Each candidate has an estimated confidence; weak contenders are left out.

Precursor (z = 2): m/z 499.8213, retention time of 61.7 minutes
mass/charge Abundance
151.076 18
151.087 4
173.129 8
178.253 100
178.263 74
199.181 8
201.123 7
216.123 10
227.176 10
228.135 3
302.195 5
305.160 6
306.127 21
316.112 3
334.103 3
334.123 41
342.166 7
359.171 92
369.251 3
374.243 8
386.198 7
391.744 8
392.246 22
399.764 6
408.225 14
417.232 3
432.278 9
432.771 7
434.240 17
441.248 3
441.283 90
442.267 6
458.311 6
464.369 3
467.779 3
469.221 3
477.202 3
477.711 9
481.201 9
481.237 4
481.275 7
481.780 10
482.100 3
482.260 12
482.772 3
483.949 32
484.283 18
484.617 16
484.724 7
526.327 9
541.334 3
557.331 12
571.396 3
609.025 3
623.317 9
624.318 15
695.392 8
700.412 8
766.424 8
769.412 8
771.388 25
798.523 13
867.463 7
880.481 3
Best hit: TVVQLALRV
Reliability: fair, 80%
Runners-up: something else (speculative, 20%)
Measured neutral mass: 997.628 Da
Peaks accounted for: 458.311: y4, 571.396: y5, 798.523: y7, 399.764: y7^2+, 201.123: b2, 541.334: b5, 441.283: b8^2+, 432.278: b8-18^2+, 432.771: b8-17^2+, 173.129: a2

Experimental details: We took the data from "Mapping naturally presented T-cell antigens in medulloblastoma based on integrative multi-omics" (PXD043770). Sample source (organism): Homo sapiens. Immunopeptidomics atlas of medulloblastoma: HLA class I and class II peptides were immunoprecipitated from tumors of patients and sequenced by LC-MS/MS to find tumor-associated antigens, compared against a benign immunopeptidome database and integrated with transcriptomic and epigenetic data. Each tumor gives HLA class I and, for some, class II eluates, often with repeated injections. Enzyme field: none; sample not digested. The mass spectrometer used was Orbitrap Fusion Lumos, with CID as the fragmentation method.